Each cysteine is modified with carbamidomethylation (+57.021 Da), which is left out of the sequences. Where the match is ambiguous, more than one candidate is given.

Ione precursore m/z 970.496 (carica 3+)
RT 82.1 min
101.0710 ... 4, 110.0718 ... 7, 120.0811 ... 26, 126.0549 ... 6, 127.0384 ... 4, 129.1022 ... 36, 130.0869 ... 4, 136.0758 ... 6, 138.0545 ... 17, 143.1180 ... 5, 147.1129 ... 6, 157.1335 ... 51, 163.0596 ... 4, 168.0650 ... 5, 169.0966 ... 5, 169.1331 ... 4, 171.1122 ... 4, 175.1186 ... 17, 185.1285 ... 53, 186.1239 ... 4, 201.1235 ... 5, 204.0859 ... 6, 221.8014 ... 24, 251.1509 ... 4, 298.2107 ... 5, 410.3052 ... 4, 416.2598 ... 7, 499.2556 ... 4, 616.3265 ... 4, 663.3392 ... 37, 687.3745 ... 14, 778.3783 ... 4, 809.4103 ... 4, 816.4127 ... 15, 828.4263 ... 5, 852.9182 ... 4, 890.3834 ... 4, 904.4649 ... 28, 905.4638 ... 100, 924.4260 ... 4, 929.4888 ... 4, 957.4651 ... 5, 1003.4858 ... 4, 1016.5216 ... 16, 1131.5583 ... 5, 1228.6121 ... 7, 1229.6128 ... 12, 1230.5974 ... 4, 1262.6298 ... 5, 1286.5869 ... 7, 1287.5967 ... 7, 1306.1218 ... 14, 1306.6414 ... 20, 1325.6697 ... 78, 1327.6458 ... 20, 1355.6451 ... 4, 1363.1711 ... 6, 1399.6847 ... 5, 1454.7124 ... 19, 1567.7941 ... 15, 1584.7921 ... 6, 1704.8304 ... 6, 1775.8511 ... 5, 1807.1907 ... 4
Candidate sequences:
1. AILSNQEYTLAHLEPPDSLEAAEAGIR picked at isotope +1	0.80
Assigned peaks:
101.0710 ... 4 [immonium Q], 110.0718 ... 7 [immonium H], 120.0811 ... 26 [?], 126.0549 ... 6 [?], 127.0384 ... 4 [?], 129.1022 ... 36 [?], 130.0869 ... 4 [?], 136.0758 ... 6 [immonium Y], 138.0545 ... 17 [?], 143.1180 ... 5 [internal GI-CO], 147.1129 ... 6 [?], 157.1335 ... 51 [a2], 163.0596 ... 4 [?], 168.0650 ... 5 [?], 169.0966 ... 5 [?], 169.1331 ... 4 [?], 171.1122 ... 4 [internal GI], 175.1186 ... 17 [y1], 185.1285 ... 53 [b2], 186.1239 ... 4 [?], 201.1235 ... 5 [internal LS], 204.0859 ... 6 [?], 221.8014 ... 24 [?], 251.1509 ... 4 [internal HL], 298.2107 ... 5 [b3], 410.3052 ... 4 [?], 416.2598 ... 7 [y4], 499.2556 ... 4 [?], 616.3265 ... 4 [?], 663.3392 ... 37 [y13++], 687.3745 ... 14 [y7], 778.3783 ... 4 [?], 809.4103 ... 4 [?], 816.4127 ... 15 [y8], 828.4263 ... 5 [?], 852.9182 ... 4 [y16++], 890.3834 ... 4 [?], 904.4649 ... 28 [?], 905.4638 ... 100 [?], 924.4260 ... 4 [?], 929.4888 ... 4 [y9], 957.4651 ... 5 [?], 1003.4858 ... 4 [b9-NH3], 1016.5216 ... 16 [y10], 1131.5583 ... 5 [y11], 1228.6121 ... 7 [y12], 1229.6128 ... 12 [y12 13C], 1230.5974 ... 4 [?], 1262.6298 ... 5 [y23++], 1286.5869 ... 7 [?], 1287.5967 ... 7 [?], 1306.1218 ... 14 [y24++], 1306.6414 ... 20 [?], 1325.6697 ... 78 [y13], 1327.6458 ... 20 [?], 1355.6451 ... 4 [?], 1363.1711 ... 6 [?], 1399.6847 ... 5 [?], 1454.7124 ... 19 [y14], 1567.7941 ... 15 [y15], 1584.7921 ... 6 [?], 1704.8304 ... 6 [y16], 1775.8511 ... 5 [?], 1807.1907 ... 4 [?]

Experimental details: Organism of origin: Homo sapiens. Sample conditions: material: liver tissue; method: LC-MS/MS, Q Exactive HF. Ions fragmented via HCD.